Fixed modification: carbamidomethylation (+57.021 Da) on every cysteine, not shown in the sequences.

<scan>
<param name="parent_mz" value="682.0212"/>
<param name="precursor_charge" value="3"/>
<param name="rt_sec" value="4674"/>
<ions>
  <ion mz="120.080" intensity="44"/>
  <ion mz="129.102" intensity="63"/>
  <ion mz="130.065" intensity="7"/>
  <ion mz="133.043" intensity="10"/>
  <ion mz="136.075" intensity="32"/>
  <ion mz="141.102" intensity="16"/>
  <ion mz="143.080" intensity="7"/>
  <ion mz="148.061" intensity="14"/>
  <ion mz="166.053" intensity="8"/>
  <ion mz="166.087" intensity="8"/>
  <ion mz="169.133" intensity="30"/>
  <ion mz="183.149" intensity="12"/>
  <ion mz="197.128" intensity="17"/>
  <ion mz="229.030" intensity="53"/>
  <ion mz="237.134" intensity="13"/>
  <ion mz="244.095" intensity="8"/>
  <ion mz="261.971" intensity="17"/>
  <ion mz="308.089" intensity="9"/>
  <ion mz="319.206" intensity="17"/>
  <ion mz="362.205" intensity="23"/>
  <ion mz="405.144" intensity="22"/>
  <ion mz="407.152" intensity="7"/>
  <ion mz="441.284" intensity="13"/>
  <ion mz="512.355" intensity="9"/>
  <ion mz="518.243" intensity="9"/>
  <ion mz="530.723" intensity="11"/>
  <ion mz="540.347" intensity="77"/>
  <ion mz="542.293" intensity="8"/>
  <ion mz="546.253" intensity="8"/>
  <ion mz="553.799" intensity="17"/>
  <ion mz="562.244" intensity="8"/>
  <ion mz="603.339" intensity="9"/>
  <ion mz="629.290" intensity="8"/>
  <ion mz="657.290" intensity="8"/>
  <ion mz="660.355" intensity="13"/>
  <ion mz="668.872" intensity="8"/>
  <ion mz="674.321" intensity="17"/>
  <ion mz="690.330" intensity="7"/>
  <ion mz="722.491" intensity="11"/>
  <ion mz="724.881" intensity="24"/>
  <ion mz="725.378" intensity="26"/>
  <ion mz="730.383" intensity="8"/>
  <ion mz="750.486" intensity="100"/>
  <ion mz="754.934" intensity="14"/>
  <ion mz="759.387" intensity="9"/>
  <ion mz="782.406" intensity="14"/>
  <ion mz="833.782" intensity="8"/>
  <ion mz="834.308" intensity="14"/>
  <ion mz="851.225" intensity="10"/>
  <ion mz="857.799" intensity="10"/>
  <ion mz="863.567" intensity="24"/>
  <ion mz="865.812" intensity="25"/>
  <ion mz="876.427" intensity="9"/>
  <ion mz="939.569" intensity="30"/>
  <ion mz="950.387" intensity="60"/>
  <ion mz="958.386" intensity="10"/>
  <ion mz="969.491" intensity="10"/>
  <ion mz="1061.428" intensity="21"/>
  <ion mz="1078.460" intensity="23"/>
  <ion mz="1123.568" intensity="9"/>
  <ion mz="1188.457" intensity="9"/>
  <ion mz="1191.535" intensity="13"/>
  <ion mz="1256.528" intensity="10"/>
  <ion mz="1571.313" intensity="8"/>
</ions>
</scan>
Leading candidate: KATVHIQVNDVNEYAPVF (prob. 90%)
Molecular formula: C93H142N24O28
Mass error: -0.4 ppm
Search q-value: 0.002
Protein: Calsyntenin-1 (CLSTN1, O94985)
Protein's organism: Homo sapiens
Observed mass: 2043.042 Da
Fragment annotation:
y1 166.087
y3 362.205
b10^2+ 553.799
b11^2+ 603.339
b12^2+ 660.355
b13^2+ 724.881
imm. F 120.080
imm. Y 136.075
b13^2+ 13C 725.378

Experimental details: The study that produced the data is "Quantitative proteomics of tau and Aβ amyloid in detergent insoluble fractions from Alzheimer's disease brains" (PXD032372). Species of origin: Homo sapiens. Proteins were digested with Lys-N. Measured on Orbitrap Eclipse (HCD).